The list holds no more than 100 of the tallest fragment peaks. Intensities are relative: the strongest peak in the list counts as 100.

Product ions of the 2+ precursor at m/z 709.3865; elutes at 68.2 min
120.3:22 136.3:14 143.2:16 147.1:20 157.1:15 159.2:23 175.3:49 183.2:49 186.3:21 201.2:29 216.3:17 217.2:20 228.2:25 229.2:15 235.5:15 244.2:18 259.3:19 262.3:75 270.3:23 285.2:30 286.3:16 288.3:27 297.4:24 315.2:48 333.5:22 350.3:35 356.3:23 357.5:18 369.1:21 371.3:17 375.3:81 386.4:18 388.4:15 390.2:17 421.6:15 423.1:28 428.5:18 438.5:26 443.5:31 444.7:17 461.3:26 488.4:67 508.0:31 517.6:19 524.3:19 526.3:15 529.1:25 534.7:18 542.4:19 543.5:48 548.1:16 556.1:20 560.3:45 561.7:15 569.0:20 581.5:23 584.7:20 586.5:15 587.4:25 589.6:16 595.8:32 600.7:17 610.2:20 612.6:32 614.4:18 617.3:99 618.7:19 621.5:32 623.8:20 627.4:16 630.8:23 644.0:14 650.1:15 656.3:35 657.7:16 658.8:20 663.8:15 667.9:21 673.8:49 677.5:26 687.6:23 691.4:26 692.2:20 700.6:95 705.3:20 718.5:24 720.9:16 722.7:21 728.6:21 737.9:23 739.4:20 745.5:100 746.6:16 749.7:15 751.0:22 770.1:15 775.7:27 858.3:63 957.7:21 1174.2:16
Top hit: ASSSQVLQELLSR (prob. 99%)
Modified residues: none
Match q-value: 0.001
Taxon: Mus musculus
Neutral mass: 1416.758 Da
Cleavage: one end was not made by the enzyme
Assigned peaks:
y(1)+: 175.3
y(2)+: 262.3
y(3)+: 375.3
y(4)+: 488.4
y(5)+: 617.3
y(6)+: 745.5
y(7)+: 858.3
y(8)+: 957.7
y(9)++: 543.5
b(2)+: 159.2
b(5)+: 461.3
b(6)+: 560.3
y(1)-H2O+: 157.1
y(2)-H2O+: 244.2
b(3)-H2O+: 228.2
b(4)-H2O+: 315.2
b(6)-H2O+: 542.4
precursor-H2O++: 700.6
y(6)+ 13C: 746.6

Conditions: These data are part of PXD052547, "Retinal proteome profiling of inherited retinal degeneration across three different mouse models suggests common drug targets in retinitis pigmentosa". The sample was obtained from Mus musculus. Sample conditions: material: retina; genotype: RhoP23H/WT heterozygous; health: retinitis pigmentosa model (autosomal dominant). Proteins were subjected to digestion with trypsin. MS/MS on Orbitrap Fusion Lumos, fragmentation by HCD. Low-resolution MS/MS; allow 0.5 m/z on fragment masses.